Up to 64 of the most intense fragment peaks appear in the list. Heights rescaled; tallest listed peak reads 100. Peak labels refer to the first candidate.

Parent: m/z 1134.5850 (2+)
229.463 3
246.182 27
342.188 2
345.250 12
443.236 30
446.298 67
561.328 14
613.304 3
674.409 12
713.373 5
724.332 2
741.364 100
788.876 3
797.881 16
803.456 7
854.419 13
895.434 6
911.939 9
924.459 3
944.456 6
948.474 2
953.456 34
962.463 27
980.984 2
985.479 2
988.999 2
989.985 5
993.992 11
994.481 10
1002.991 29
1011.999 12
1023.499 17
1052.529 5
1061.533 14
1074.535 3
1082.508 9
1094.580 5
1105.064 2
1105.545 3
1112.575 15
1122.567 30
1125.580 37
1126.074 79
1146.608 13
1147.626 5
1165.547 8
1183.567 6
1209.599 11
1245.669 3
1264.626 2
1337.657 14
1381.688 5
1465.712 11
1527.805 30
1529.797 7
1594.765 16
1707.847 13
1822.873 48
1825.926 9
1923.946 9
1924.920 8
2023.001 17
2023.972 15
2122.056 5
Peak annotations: y2 +VK at 246.182, y3 +V at 345.250, y4 +T at 446.298, y5 +D at 561.328, y6 +L at 674.409, y7 +E at 803.456, y10 +SQQ at 1146.608, y11 +V at 1245.669, y14 +PGQ at 1527.805, y17 +P[+15.9949]GQ at 1825.926, b4 at 342.188, b5 +T at 443.236, b7 +P[+15.9949]G at 613.304, b8 +Q at 741.364, b10 +PG at 895.434, b11 +Q at 1023.499, b12 +V at 1122.567, b13 +S at 1209.599, b14 +Q at 1337.657, b15 +Q at 1465.712, b16 +E at 1594.765, b16++ at 797.881, b17 +L at 1707.847, b17++ at 854.419, b18 +D at 1822.873, b18++ at 911.939, b19++ +T at 962.463, b20 +V at 2023.001, b20++ at 1011.999, b21 +V at 2122.056, b21++ at 1061.533, b8-NH3 at 724.332, b12-NH3 at 1105.545, b16-H2O++ at 788.876, b19-H2O++ at 953.456, b20-H2O++ at 1002.991, b21-H2O++ at 1052.529, a8 at 713.373, parent-H2O++ at 1125.580, parent-NH3++ at 1126.074
Best match: RGAGTP[+15.9949]GQPGQVSQQELDTVVK
Estimated probability: 75%
Alternative assignments: another sequence or form (confidence 25%)
Observed mass: 2267.155 Da

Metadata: The sample material stems from Mus musculus. Conditions of this sample: material: primary hepatocytes; genotype: liver-specific Cluh knockout. The digest was prepared with trypsin. Acquisition: HCD on Q Exactive.